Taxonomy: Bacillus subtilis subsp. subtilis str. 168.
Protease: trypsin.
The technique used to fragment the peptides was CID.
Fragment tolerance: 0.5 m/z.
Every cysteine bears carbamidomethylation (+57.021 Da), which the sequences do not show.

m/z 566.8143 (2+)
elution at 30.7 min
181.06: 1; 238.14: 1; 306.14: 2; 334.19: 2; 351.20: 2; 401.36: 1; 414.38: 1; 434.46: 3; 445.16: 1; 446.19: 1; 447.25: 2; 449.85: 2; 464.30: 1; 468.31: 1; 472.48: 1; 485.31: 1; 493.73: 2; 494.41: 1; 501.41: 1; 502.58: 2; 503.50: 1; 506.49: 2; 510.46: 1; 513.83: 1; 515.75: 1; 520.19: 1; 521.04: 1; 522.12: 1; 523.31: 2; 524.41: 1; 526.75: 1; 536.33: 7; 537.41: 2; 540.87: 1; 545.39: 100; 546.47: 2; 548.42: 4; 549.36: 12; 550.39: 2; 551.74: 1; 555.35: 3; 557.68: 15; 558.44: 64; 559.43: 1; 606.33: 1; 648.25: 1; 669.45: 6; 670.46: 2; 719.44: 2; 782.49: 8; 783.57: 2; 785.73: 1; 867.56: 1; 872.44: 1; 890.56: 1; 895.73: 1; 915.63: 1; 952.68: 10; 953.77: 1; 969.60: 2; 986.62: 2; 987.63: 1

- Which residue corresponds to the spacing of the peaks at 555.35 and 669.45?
  The peaks are 114.10 apart, matching asparagine (N) with residue mass 114.04.

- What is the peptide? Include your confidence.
  [Carbamyl]-HGILNSHLAK
Confidence: 85%
Alternative assignments: another sequence or form (15%)

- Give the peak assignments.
  351.20 -> b3 | 555.35 -> y5 | 557.68 -> prec-18^2 | 669.45 -> y6 | 670.46 -> y6 iso1 | 782.49 -> y7 | 783.57 -> y7 iso1 | 952.68 -> y9 | 953.77 -> y9 iso1